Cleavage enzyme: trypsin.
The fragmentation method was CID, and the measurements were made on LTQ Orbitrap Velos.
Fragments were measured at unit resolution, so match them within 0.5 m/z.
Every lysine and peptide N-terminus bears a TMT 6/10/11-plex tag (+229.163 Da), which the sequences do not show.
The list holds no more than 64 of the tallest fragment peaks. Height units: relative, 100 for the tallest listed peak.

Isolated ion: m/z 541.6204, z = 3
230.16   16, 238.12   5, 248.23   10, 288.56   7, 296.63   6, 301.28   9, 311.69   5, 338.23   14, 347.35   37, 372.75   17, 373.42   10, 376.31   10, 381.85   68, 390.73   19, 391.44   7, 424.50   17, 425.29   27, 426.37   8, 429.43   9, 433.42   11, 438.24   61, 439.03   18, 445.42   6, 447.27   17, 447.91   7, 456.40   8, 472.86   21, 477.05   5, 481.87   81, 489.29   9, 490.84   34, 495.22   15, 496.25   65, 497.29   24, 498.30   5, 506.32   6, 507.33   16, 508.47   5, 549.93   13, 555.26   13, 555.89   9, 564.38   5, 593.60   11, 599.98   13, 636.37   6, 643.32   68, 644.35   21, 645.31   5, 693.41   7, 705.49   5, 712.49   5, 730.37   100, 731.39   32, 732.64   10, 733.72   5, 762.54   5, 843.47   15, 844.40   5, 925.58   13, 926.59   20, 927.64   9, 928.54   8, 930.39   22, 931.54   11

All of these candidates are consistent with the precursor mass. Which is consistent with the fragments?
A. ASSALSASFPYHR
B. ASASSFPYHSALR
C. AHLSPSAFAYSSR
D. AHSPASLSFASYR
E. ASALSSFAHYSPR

Option D, AHSPASLSFASYR. b and y ions matched to peaks: 4 for A, 5 for B, 6 for C, 20 for D and 3 for E.

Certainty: 99%
Identified fragments: b1 (301.28) | b4^2 (311.69) | y2 (338.23) | b5^2 (347.35) | b6-H2O^2 (381.85) | b6^2 (390.73) | y3 (425.29) | y3 iso1 (426.37) | b2 (438.24) | b7^2 (447.27) | b8-H2O^2 (481.87) | b8^2 (490.84) | y4 (496.25) | b3-H2O (507.33) | b3-H2O iso1 (508.47) | y10^2 (549.93) | b9-H2O^2 (555.26) | b9^2 (564.38) | y11^2 (593.60) | b10^2 (599.98) | y5 (643.32) | y5 iso1 (644.35) | b5 (693.41) | y6 (730.37) | y6 iso1 (731.39) | y7 (843.47) | y7 iso1 (844.40) | y8 (930.39) | y8 iso1 (931.54)